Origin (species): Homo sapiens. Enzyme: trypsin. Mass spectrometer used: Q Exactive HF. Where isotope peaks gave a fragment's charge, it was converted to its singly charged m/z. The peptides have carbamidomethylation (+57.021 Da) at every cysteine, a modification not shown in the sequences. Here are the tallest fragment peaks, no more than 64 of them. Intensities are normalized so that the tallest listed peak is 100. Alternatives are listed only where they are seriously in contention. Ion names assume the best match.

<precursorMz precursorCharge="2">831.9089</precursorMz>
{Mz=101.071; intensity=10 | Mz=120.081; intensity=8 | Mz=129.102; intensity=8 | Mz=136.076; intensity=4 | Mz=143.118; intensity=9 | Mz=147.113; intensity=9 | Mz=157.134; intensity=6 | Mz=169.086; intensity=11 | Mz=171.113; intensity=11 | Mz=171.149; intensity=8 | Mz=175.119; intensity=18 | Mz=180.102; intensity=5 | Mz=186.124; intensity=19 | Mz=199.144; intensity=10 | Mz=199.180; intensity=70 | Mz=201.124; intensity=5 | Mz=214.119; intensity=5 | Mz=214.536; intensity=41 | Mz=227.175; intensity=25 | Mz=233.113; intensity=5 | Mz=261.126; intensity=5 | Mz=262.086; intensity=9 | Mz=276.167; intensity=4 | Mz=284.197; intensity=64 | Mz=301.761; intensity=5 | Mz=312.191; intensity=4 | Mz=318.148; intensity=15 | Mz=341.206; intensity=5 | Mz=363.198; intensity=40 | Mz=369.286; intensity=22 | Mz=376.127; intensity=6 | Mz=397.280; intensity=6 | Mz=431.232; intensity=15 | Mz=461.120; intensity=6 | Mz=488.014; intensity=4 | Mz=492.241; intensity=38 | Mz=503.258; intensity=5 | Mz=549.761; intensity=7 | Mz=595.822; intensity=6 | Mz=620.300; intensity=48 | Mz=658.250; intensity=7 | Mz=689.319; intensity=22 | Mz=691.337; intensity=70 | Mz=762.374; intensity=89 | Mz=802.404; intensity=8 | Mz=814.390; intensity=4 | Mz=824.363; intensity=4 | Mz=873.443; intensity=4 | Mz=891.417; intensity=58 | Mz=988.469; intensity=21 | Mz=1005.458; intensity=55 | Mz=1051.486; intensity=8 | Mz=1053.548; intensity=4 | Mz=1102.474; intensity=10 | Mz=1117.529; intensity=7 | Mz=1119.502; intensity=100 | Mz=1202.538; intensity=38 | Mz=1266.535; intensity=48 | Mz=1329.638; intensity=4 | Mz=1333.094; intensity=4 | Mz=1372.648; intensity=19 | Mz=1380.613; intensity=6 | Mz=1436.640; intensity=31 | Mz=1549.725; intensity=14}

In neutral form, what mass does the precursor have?
1661.803 Da, the result of (m/z minus 1.00728) times 2.

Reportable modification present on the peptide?
Yes. On the peptide: oxidation on M5.

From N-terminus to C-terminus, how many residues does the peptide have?
It has 15 residues.

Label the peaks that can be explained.
175.119 (y1), 276.167 (y2), 363.198 (y3), 492.241 (y4), 620.300 (y5), 691.337 (y6), 762.374 (y7), 891.417 (y8), 1005.458 (y9), 1119.502 (y10), 1266.535 (y11), 1436.640 (y13), 1549.725 (y14), 227.175 (b2), 284.197 (b3), 397.280 (b4), 1102.474 (y10-NH3), 1202.538 (y11-CH4SO), 1372.648 (y13-CH4SO), 199.180 (a2), 369.286 (a4), 143.118 (int. IG-CO), 171.113 (int. IG), 261.126 (int. LM[Oxidation]), 262.086 (int. M[Oxidation]N), 318.148 (int. GLM[Oxidation]), 376.127 (int. M[Oxidation]NN), 431.232 (int. IGLM[Oxidation]), 101.071 (immonium Q)

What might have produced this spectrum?
LIGLM[Oxidation]NNEAAQESTR
Match probability: 99%
Close rivals: none in contention

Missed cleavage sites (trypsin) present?
No.

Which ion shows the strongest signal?
For m/z 1119.502, the assignment is y10: the last 10 residues (NNEAAQESTR), charge 1+.

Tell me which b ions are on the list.
b2, b3 and b4.

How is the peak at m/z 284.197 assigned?
The peak at m/z 284.197 is assigned to b3, which represents the first 3 residues (LIG), charge 1+.